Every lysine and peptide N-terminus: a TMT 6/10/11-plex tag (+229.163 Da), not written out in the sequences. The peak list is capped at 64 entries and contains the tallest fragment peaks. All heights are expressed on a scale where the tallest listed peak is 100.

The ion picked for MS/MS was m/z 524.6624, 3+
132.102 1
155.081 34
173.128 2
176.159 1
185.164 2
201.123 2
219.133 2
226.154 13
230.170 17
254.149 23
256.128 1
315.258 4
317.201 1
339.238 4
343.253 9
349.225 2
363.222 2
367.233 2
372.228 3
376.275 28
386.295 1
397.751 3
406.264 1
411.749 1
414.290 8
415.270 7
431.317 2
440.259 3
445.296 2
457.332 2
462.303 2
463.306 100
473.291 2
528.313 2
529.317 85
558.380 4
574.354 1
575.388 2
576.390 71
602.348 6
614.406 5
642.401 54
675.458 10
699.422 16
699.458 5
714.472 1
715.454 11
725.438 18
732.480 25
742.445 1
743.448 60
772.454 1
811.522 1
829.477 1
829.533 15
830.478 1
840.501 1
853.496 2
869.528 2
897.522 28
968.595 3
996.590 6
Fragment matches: 376.275 y1 +K; 463.306 y2 +S; 576.390 y3 +L; 675.458 y4 +V; 732.480 y5 +G; 829.533 y6 +P; 415.270 y6 2+; 343.253 b1 +L; 414.290 b2 +A; 529.317 b3 +D; 642.401 b4 +L; 743.448 b5 +T; 840.501 b6 +P; 897.522 b7 +G; 996.590 b8 +V; 445.296 y2-H2O; 558.380 y3-H2O; 714.472 y5-H2O; 715.454 y5-NH3; 811.522 y6-H2O; 406.264 y6-H2O 2+; 725.438 b5-H2O; 315.258 a1; 386.295 a2; 614.406 a4; 869.528 a7; 968.595 a8; 155.081 int. PG; 173.128 int. LS-CO; 201.123 int. LS; 254.149 int. PGV; 256.128 int. TPG; 367.233 int. PGVL; 230.170 tag ion
Proposed peptide: LADLTPGVLSK
Reliability: firm, 99%
Formula: C66[13C]8H128N14[15N]2O20
Theoretical neutral mass: 1570.9700 Da
Explained intensity: 88%
Bond coverage: 10 of 10
Protein match: Short stop, isoform H (shot, A1Z9J3)
Organism: Drosophila melanogaster
Order not fixed by the main ion series: none

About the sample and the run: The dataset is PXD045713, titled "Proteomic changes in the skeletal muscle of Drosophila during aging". Sample species: Drosophila melanogaster. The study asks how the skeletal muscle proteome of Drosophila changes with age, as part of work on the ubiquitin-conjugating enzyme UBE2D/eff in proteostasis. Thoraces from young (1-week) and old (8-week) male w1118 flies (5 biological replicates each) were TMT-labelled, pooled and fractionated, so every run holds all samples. Conditions of this sample: run type: fraction series; strain: w1118; material: thorax (skeletal muscle), male; mixed conditions: age 1 week and 8 weeks; fraction: 5. Peptides were generated by digestion with trypsin. Setup: Orbitrap Fusion, HCD.